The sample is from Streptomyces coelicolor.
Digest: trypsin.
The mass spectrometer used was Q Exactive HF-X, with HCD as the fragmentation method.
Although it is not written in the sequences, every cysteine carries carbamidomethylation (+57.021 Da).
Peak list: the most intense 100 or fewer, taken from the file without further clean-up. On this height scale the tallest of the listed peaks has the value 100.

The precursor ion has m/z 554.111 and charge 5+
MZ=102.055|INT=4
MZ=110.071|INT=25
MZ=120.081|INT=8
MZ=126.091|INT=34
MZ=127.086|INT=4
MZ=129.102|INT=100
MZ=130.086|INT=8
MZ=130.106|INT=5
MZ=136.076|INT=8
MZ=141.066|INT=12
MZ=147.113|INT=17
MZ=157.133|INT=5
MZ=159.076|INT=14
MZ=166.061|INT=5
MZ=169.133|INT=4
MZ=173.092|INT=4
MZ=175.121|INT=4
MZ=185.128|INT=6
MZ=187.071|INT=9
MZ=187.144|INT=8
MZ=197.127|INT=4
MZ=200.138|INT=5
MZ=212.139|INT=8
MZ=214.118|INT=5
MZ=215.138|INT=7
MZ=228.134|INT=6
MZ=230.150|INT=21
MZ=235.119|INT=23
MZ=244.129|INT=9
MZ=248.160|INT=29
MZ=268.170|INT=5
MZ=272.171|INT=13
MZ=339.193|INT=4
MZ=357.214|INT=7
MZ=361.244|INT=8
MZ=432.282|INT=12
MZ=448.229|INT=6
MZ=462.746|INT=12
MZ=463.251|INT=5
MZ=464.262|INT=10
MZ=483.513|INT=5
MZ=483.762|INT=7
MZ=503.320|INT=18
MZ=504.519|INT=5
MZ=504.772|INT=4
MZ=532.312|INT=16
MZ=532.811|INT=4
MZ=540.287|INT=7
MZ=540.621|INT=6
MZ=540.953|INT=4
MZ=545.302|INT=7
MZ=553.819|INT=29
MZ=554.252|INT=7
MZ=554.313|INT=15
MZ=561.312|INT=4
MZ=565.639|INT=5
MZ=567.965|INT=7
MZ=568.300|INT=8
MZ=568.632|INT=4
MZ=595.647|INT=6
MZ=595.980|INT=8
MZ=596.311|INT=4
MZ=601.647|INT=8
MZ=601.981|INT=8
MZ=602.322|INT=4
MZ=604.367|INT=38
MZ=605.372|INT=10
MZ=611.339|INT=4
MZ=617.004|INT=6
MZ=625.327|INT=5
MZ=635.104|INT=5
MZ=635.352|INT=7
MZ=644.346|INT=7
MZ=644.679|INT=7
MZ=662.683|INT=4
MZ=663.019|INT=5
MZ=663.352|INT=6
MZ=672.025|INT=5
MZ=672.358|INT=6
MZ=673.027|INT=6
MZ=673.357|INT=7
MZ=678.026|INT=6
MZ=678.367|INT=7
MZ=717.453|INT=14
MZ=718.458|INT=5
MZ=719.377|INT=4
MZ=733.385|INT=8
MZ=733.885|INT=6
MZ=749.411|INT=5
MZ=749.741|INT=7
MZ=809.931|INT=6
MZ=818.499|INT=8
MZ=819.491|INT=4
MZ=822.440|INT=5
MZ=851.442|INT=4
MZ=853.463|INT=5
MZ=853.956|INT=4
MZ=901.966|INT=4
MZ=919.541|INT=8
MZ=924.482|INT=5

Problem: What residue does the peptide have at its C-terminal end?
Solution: Lysine, i.e. K.

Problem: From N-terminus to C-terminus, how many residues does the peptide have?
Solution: 26 residues.

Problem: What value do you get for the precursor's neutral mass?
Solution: Neutral mass: 2765.519 Da; formula: (m/z − 1.00728) × 5.

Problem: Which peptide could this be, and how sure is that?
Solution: TKPHVNIGTIGHIDHGK[Acetyl]TTLTAAITK
P(correct): 0.99

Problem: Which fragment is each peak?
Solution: imm(H) 110.071 | imm(K(ac)-NH3) 126.091 | y1-H2O 129.102 | y1-NH3 130.086 | y1-H2O isotope 130.106 | y1 147.113 | b2-H2O 212.139 | b2 230.150 | int TAA 244.129 | y2 248.160 | b6++ 339.193 | int LTAA 357.214 | y3 361.244 | y4 432.282 | int PHVN 448.229 | b4 464.262 | y5 503.320 | int PHVNI 561.312 | y6 604.367 | y6 isotope 605.372 | y7 717.453 | y7 isotope 718.458 | b14-H2O++ 733.385 | b14-H2O++ isotope 733.885 | y8 818.499 | y16++ 853.463 | y9 919.541 | b17++ 924.482

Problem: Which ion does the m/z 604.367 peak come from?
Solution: Assignment for m/z 604.367: y6, i.e. the last 6 residues (TAAITK), charge 1+.

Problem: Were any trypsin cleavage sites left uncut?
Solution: No missed cleavages.

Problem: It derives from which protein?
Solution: Elongation factor Tu-1 (tuf1, P40174), residues 9 to 34.

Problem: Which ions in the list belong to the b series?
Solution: b2, b4, b6 and b17.